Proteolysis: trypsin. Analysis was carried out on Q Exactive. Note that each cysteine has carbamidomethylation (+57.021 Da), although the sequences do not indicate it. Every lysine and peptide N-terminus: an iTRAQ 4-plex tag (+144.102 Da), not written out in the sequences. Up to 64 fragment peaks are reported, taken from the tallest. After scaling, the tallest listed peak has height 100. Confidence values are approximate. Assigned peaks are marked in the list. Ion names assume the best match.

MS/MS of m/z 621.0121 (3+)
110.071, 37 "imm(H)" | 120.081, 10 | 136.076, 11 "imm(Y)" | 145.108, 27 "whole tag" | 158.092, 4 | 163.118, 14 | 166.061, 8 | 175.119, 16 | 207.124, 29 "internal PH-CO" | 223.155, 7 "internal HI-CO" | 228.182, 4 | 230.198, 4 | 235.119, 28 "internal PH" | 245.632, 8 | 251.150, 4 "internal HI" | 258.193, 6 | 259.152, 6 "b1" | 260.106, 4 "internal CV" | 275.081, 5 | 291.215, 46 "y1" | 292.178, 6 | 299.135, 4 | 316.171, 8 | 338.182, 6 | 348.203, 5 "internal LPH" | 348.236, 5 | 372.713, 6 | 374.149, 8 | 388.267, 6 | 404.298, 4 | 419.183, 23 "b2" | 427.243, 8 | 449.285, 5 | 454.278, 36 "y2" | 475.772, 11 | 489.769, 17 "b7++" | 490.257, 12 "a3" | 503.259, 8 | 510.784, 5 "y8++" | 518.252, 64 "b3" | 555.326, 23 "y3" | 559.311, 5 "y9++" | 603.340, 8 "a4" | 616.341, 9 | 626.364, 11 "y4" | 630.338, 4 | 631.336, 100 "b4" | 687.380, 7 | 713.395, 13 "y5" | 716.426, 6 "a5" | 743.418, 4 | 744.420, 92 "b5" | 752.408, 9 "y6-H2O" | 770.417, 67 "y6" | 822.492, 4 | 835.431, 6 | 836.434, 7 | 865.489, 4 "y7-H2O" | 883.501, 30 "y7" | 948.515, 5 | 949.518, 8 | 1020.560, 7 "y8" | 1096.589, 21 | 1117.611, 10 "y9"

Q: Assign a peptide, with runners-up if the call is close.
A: NCVILPHIGSATYK
ID confidence: firm, 99%

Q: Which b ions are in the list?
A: b1, b2, b3, b4, b5 and b7.

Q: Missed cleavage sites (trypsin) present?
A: No missed cleavages.

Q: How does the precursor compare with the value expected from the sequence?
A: We calculate m/z 621.0130, so the error is -1.4 ppm.

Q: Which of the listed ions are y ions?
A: y1, y2, y3, y4, y5, y6, y7, y8 and y9.